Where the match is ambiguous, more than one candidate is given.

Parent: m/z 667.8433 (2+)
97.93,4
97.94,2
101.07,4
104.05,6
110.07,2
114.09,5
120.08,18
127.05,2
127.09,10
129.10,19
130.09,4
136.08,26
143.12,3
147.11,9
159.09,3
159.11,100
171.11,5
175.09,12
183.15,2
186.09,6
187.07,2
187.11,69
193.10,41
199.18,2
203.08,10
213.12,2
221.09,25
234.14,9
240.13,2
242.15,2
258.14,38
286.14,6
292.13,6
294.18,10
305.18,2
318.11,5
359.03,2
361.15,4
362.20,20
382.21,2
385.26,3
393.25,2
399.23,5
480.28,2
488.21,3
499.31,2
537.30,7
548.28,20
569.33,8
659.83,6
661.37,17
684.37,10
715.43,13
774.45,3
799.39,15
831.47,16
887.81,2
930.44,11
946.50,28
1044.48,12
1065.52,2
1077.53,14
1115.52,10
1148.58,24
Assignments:
147.11: y1 +K
234.14: y2 +S
305.18: y3 +A
362.20: y4 +G
548.28: y5 +W
661.37: y6 +L
774.45: y7 +L
831.47: y8 +G
946.50: y9 +D
1077.53: y10 +M
1148.58: y11 +A
187.11: b2 +SV
258.14: b3 +A
129.10: y1-H2O
130.09: y1-NH3
240.13: b3-H2O
159.11: a2
143.12: internal VA-CO
171.11: internal VA
175.09: internal AM-CO
203.08: internal AM
286.14: internal DGL
318.11: internal AMD
104.05: imm(M)
159.09: imm(W)
Proposed peptide: SVAMDGLLWGASK
Chance of being right: 99%
Mass error: +1.5 ppm | Share of listed intensity explained: 60% | Bond coverage: 11 of 12 | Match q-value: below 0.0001 | Observed mass: 1333.672 Da

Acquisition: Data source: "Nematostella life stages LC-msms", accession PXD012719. Material from Nematostella vectensis was analysed. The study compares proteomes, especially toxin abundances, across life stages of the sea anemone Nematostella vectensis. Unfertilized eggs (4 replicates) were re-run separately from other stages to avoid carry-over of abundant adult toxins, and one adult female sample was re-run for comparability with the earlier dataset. Enzymatic digestion was performed using trypsin. Instrument: Q Exactive; fragmentation: HCD.